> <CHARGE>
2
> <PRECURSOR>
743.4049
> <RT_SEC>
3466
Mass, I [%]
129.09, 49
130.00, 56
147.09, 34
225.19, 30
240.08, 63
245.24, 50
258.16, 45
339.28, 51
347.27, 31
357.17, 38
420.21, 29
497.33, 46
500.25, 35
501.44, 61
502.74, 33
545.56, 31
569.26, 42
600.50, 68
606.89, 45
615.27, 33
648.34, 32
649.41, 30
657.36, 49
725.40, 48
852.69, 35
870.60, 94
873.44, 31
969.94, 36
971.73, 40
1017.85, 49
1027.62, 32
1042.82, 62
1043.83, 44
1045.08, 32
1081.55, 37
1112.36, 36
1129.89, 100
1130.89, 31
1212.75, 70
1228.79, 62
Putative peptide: EQVSATGNVVGGIVR
Confidence in the match: 0.99
Other candidates: none
Modified residues: none
Molecular formula: C62H108N20O22
Monoisotopic mass: 1484.7947 Da
Intensity explained: 46%
Cleavages seen: 8 of 14
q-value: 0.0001
Order not shown by the fragments: E1-Q2, G7-V9, G11-I13, V14-R15
Matched peaks:
258.16,b2
339.28,b3-H2O
357.17,b3
497.33,b5-H2O
501.44,y5
600.50,y6
615.27,y13 2+
870.60,y9
971.73,y10
1042.82,y11
1043.83,y11 isotope
1129.89,y12
1130.89,y12 isotope
1212.75,b13
1228.79,y13

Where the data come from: The sample was digested using trypsin. MS2 fragmentation method: HCD. MS2 resolution: low (0.5 m/z tolerance).